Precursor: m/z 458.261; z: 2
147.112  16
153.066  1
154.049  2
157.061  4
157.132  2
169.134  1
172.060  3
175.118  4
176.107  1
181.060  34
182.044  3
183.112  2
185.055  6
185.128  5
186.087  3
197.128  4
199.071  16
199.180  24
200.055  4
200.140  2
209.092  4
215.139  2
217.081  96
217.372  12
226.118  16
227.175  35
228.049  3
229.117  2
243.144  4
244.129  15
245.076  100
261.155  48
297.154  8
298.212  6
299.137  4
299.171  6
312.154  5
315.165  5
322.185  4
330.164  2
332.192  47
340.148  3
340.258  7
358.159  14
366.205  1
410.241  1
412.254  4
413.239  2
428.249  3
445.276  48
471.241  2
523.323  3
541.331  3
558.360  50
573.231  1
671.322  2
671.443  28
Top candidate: DEILLANK
How sure: 0.99
Modified residues: none
Formula: C40H70N10O14
Explained intensity: 78%
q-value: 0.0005
Protein's organism: Homo sapiens
Precursor neutral mass: 914.507 Da
Residues whose order the peaks leave open: D1-E2
Explained peaks: 147.112 = y1 | 157.132 = int. LA-CO | 185.128 = int. LA | 186.087 = int. AN | 199.180 = int. IL-CO | 217.081 = a2 | 227.175 = int. IL | 243.144 = y2-H2O | 244.129 = y2-NH3 | 245.076 = b2 | 261.155 = y2 | 298.212 = int. LLA | 299.171 = int. LAN | 315.165 = y3-NH3 | 330.164 = a3 | 332.192 = y3 | 340.148 = b3-H2O | 340.258 = int. ILL | 358.159 = b3 | 412.254 = int. LLAN | 428.249 = y4-NH3 | 445.276 = y4 | 471.241 = b4 | 541.331 = y5-NH3 | 558.360 = y5 | 671.443 = y6

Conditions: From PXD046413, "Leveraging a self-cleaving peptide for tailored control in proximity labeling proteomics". The biological source of the sample is Homo sapiens. Sample conditions: material: cells; extract: streptavidin pull-down of biotinylated proteins. The peptides result from digestion with trypsin. Which instrument? Q Exactive HF. Fragment m/z values are singly charged equivalents where a charge could be assigned, and as recorded otherwise.